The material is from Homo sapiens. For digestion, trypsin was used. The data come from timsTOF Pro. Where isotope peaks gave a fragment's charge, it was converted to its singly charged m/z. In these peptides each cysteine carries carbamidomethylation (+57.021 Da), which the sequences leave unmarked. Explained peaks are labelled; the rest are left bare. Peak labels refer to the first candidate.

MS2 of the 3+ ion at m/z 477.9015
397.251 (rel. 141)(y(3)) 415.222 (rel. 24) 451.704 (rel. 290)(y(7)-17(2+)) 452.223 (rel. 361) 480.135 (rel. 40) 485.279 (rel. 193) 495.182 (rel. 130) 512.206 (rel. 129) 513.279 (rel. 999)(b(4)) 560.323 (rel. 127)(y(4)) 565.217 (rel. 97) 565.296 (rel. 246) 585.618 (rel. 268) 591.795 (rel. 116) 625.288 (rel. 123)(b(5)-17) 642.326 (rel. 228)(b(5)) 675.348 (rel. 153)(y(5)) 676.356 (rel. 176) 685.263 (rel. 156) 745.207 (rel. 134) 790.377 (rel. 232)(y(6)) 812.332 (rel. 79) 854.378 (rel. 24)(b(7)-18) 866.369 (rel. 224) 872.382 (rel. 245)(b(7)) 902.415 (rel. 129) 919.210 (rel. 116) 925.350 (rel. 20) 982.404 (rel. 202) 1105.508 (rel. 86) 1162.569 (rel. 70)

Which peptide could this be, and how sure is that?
{"RNLEEDDYLHK": "99%"}

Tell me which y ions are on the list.
y3, y4, y5 and y6.

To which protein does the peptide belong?
STEAP1 protein (STEAP1, Q9UHE8), residues 20 to 30.